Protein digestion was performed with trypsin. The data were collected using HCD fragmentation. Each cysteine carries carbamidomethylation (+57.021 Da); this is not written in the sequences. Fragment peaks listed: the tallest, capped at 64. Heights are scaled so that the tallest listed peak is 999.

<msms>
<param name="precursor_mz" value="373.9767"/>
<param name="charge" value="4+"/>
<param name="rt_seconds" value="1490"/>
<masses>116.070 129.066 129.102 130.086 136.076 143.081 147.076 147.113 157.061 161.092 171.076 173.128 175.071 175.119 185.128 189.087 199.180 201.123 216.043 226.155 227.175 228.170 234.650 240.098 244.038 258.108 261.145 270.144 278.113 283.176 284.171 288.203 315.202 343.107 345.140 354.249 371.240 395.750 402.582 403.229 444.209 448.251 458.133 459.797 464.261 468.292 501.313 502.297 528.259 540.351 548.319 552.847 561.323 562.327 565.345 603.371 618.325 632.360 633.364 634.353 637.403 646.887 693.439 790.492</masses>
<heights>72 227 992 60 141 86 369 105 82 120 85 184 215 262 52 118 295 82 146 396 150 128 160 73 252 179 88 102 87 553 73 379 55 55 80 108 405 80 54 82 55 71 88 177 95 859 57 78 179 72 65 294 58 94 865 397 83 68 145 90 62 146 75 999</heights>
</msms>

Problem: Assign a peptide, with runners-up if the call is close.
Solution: ISSTSVKPKPPPVR
Probability: 99%

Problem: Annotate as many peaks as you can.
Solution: internal SS-CO 147.076, internal SS-H2O 157.061, internal ST-CO 161.092, internal ST-H2O 171.076, a(2) 173.128, internal SS 175.071, y(1) 175.119, internal ST 189.087, b(2) 201.123, internal KP 226.155, internal VK 228.170, y(4)++ 234.650, b(3)-H2O 270.144, y(5)++ 283.176, internal SVK 315.202, internal KPK 354.249, y(3) 371.240, y(7)++ 395.750, y(11)+++ 402.582, y(8)++ 459.797, y(4) 468.292, y(5)-NH3 548.319, y(10)++ 552.847, y(5) 565.345, y(11)++ 603.371, y(12)++ 646.887, y(6) 693.439, y(7) 790.492

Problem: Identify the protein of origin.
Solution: Calpain-7 (CAPN7, Q9Y6W3), residues 161 to 174.

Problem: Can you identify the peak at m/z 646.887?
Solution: The annotation at m/z 646.887 is y(12)++, which stands for the last 12 residues (STSVKPKPPPVR), charge 2+.

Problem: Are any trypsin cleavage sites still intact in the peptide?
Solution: It has none.

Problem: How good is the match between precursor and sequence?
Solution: The error is +0.3 ppm, given a calculated m/z of 373.9766.